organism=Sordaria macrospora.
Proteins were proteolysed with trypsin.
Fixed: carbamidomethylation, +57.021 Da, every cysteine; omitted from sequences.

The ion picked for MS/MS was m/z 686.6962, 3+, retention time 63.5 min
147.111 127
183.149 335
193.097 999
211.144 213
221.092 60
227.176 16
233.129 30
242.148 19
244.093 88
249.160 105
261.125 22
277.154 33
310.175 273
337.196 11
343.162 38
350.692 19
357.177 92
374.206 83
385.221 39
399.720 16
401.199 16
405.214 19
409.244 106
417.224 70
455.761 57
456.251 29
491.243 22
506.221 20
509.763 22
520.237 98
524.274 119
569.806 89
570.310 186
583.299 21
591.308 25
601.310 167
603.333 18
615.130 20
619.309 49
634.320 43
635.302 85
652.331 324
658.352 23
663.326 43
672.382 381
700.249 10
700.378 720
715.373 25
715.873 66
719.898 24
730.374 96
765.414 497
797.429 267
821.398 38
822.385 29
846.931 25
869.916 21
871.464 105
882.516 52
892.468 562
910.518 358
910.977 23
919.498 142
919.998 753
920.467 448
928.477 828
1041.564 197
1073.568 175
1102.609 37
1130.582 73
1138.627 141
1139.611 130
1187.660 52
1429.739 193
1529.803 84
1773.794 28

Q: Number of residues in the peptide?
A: Number of residues: 17.

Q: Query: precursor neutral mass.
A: The expression (m/z − 1.00728) × 3 evaluates to 2057.067 Da.

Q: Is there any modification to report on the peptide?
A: The answer is no.

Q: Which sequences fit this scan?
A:
1. GYPYRPSVPLYLQDVYK, almost certain

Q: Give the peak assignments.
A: 147.111 y1, 183.149 internal PL-28, 193.097 a2, 211.144 internal PL, 221.092 b2, 233.129 internal YP-28, 242.148 internal LQ, 244.093 internal QD, 249.160 internal LY-28, 261.125 internal YP, 277.154 internal LY, 310.175 y2, 343.162 internal QDV, 357.177 internal LQD, 374.206 y6-18^2, 405.214 internal YLQ, 409.244 y3, 417.224 internal PYR, 506.221 internal QDVY, 520.237 internal YLQD, 524.274 y4, 569.806 y9^2, 601.310 internal PYRPS, 619.309 b5-18, 634.320 y5-18, 635.302 y5-17, 652.331 y5, 700.378 internal PYRPSV, 730.374 internal PLYLQD, 765.414 y6, 821.398 b7, 892.468 a8, 910.977 y15-17^2, 919.498 y15^2, 920.467 b8, 928.477 y7, 1041.564 y8, 1102.609 a10, 1130.582 b10, 1138.627 y9

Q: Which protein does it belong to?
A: TauD/TfdA-like domain-containing protein (SMACR_12729, A0A8S8ZL79), residues 41 to 57.

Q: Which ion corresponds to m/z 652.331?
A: It is y5 at m/z 652.331: the last 5 residues (QDVYK), charge 1+.